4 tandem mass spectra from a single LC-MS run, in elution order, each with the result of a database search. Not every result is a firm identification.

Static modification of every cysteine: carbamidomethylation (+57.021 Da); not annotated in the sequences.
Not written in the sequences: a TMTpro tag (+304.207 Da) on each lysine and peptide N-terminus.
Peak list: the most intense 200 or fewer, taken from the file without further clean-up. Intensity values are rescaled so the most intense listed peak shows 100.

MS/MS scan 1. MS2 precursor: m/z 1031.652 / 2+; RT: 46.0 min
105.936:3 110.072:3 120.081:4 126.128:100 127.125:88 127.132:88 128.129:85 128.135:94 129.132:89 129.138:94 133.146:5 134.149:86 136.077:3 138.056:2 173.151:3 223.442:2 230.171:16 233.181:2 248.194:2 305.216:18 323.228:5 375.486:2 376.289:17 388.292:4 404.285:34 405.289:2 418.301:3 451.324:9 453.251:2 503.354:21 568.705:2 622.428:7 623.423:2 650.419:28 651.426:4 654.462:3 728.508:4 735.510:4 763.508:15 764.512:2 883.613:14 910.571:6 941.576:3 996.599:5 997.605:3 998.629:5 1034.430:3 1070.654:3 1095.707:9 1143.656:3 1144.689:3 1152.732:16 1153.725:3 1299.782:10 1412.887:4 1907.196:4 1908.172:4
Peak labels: 451.324 = y1 +K; 883.613 = y2 +K; 1095.707 = y4 +PD; 1152.732 = y5 +G; 1299.782 = y6 +F; 1412.887 = y7 +I; 404.285 = b1 +V; 503.354 = b2 +V; 650.419 = b3 +F; 763.508 = b4 +I; 910.571 = b5 +F; 376.289 = a1; 622.428 = a3; 735.510 = a4; 120.081 = immonium F; 305.216 = whole tag; 126.128 = tag reporter; 127.125 = tag reporter; 127.132 = tag reporter; 128.129 = tag reporter; 128.135 = tag reporter; 129.132 = tag reporter; 129.138 = tag reporter; 133.146 = tag reporter; 134.149 = tag reporter; 405.289 = b1 13C; 651.426 = b3 13C; 764.512 = b4 13C
Possible peptides:
1. VVFIFGPDKK (confidence 99%)
Modifications: only the fixed ones
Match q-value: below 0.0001
Protein match: Peroxiredoxin-6 (Prdx6, O08709)
Organism: Mus musculus

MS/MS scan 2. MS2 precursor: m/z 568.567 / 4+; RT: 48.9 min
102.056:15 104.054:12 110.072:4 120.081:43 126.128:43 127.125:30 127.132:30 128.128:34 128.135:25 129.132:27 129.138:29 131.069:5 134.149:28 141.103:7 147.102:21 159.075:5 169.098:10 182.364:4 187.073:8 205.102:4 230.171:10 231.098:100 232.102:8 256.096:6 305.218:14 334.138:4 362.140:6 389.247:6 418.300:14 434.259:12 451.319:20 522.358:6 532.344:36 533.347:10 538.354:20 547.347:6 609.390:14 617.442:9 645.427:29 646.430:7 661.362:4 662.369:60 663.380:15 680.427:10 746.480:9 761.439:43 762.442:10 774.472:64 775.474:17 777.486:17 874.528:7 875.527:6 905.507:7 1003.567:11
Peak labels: 451.319 = y1 +K; 538.354 = y2 +S; 609.390 = y3 +A; 680.427 = y4 +A; 777.486 = y5 +P; 389.247 = y5 2+; 434.259 = b1 +E; 547.347 = b2 +I; 662.369 = b3 +D; 761.439 = b4 +V; 874.528 = b5 +L; 1003.567 = b6 +E; 334.138 = internal EFG; 102.056 = immonium E; 120.081 = immonium F; 305.218 = whole tag; 126.128 = tag reporter; 127.125 = tag reporter; 127.132 = tag reporter; 128.128 = tag reporter; 128.135 = tag reporter; 129.132 = tag reporter; 129.138 = tag reporter; 134.149 = tag reporter; 762.442 = b4 13C; 875.527 = b5 13C
Possible peptides:
1. EIDVLEFGESAPAASK (confidence 99%)
Modifications: only the fixed ones
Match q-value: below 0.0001
Protein match: Paralemmin-1 (Palm, Q9Z0P4)
Organism: Mus musculus

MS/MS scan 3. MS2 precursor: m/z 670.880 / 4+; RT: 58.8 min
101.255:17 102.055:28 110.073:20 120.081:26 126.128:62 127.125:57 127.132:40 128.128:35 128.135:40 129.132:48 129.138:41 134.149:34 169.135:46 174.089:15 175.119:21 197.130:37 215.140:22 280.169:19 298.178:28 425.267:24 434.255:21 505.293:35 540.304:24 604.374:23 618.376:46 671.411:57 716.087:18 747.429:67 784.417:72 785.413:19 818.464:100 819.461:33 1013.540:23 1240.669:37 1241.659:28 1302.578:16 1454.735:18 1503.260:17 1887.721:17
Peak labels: 175.119 = y1 +R; 425.267 = y3 +LH; 784.417 = y6 +PFD; 1454.735 = y12; 434.255 = b1 +E; 505.293 = b2 +A; 618.376 = b3 +L; 747.429 = b4 +E; 818.464 = b5 +A; 169.135 = internal VP-CO; 197.130 = internal VP; 215.140 = internal TI; 280.169 = internal PVT-H2O; 298.178 = internal PVT; 540.304 = internal PVTIE; 102.055 = immonium E; 110.073 = immonium H; 120.081 = immonium F; 126.128 = tag reporter; 127.125 = tag reporter; 127.132 = tag reporter; 128.128 = tag reporter; 128.135 = tag reporter; 129.132 = tag reporter; 129.138 = tag reporter; 134.149 = tag reporter; 785.413 = y6 13C; 819.461 = b5 13C
Possible peptides:
1. EALEALVPVTIEVEVPFDLHR (confidence 90%)
Modifications: only the fixed ones
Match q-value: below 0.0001
Protein match: Vigilin (Hdlbp, Q8VDJ3)
Organism: Mus musculus

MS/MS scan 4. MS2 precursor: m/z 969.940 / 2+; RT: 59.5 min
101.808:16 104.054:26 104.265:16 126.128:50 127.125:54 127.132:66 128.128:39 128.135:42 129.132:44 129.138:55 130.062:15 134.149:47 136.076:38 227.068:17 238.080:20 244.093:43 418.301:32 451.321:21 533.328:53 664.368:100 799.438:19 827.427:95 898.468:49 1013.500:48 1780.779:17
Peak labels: 418.301 = b1 +L; 533.328 = b2 +D; 664.368 = b3 +M; 104.054 = immonium M; 126.128 = tag reporter; 127.125 = tag reporter; 127.132 = tag reporter; 128.128 = tag reporter; 128.135 = tag reporter; 129.132 = tag reporter; 129.138 = tag reporter; 134.149 = tag reporter
Possible peptides:
1. LDMDHGLNTSM[Oxidation]AGCP (confidence 55%)
2. something unlisted (confidence 45%)

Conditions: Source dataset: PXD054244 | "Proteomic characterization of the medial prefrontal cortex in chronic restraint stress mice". Taxonomy: Mus musculus. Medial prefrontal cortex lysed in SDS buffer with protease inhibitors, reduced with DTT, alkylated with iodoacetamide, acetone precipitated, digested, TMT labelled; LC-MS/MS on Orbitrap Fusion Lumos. Recorded for this sample: material: medial prefrontal cortex. The digest was prepared with trypsin. Instrument of acquisition: Orbitrap Fusion Lumos.